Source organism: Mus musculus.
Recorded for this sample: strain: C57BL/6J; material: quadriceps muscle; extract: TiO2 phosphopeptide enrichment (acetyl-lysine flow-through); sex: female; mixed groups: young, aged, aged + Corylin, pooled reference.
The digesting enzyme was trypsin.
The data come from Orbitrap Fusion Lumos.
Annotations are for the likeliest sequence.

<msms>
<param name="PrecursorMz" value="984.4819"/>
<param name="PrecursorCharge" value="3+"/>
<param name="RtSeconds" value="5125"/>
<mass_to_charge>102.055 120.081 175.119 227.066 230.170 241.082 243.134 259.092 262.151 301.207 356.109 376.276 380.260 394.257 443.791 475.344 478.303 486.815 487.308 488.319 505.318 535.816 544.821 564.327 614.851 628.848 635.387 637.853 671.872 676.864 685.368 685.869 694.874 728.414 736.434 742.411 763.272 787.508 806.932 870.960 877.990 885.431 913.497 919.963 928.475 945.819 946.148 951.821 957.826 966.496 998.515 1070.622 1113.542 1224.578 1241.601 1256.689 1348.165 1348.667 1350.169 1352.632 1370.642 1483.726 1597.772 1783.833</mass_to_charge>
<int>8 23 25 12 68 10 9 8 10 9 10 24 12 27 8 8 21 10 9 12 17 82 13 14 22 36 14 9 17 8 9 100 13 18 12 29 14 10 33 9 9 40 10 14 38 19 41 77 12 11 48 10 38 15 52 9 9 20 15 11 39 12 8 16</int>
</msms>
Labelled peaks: 175.119 y1 | 262.151 y2 | 488.319 y4 | 635.387 y5 | 736.434 y6 | 885.431 y7 | 998.515 y8 | 1113.542 y9 | 1241.601 y10 | 1370.642 y11 | 1483.726 y12 | 1597.772 y13 | 1783.833 y15 | 301.207 b1 | 787.508 b3 | 394.257 b3 2+ | 443.791 b4 2+ | 1224.578 y10-NH3 | 1352.632 y11-H2O | 478.303 b5-H3PO4 2+ | 1070.622 b6-H3PO4 | 535.816 b6-H3PO4 2+ | 564.327 b7-H3PO4 2+ | 1256.689 b8-H3PO4 | 628.848 b8-H3PO4 2+ | 685.869 b9-H3PO4 2+ | 742.411 b10-H3PO4 2+ | 806.932 b11-H3PO4 2+ | 870.960 b12-H3PO4 2+ | 928.475 b13-H3PO4 2+ | 951.821 parent-H3PO4 3+ | 243.134 int. LE | 487.308 int. K(tmt)E | 102.055 immonium E | 120.081 immonium F | 230.170 whole tag
Possible identities:
  (tmt)-AK(tmt)EVS(ph)DGENLEQDLC(mmts)TFLISR 0.99
Modified residues: a TMT 6/10/11-plex tag on the N-terminus, a TMT 6/10/11-plex tag on K2, phosphorylation on S5 and methylthio (MMTS) blocking on C15
Calculated monoisotopic mass: 2950.4223 Da
Precursor mass error: +0.5 ppm
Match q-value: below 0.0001
Source protein: Phosphatidylinositol 3-kinase catalytic subunit type 3 (Pik3c3, Q6PF93)
Location: 462-482
Taxon: Mus musculus